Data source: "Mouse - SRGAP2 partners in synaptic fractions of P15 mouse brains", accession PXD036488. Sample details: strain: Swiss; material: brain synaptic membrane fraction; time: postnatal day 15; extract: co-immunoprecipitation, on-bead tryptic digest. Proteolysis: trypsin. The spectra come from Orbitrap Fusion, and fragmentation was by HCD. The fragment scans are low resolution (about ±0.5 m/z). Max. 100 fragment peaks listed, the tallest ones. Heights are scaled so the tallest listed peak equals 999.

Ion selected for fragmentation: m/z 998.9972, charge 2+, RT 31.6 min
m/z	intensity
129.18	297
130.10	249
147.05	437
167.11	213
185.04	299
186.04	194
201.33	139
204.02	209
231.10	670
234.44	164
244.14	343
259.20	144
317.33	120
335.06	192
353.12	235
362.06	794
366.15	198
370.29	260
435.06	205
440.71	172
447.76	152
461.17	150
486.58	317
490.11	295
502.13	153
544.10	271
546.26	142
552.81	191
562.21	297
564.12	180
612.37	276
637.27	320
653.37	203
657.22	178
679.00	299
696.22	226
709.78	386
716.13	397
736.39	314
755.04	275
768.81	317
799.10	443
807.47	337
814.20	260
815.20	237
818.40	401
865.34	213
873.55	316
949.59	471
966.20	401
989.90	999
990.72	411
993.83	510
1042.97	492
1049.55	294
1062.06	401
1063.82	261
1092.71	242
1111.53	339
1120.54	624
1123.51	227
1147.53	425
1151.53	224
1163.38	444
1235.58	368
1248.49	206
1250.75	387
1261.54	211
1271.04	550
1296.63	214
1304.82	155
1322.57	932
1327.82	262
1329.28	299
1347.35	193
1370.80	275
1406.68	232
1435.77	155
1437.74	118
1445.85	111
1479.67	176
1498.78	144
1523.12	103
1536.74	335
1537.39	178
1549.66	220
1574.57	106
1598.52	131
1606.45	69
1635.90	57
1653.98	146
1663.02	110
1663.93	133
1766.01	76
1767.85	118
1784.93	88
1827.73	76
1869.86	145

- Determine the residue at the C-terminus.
  Lysine, symbol K.

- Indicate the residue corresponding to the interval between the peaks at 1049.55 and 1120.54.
  Gap: 70.99 | Match: alanine (A) | Residue mass: 71.04

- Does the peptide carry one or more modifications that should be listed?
  The answer is no.

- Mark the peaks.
  147.05 y1; 231.10 b2; 335.06 y3; 362.06 b3; 461.17 b4; 544.10 b5-18; 562.21 b5; 657.22 b6-18; 768.81 y14^2+; 818.40 y15^2+; 989.90 precursor-18^2+; 1049.55 y9; 1120.54 y10; 1163.38 b11; 1235.58 y11; 1322.57 y12; 1435.77 y13; 1536.74 y14; 1549.66 b14; 1635.90 y15

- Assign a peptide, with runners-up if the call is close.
  TEMVTISDASQRTEISTK [almost certain]

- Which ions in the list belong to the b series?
  b2, b3, b4, b5, b11 and b14.

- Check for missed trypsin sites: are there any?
  The peptide has 1, after R12.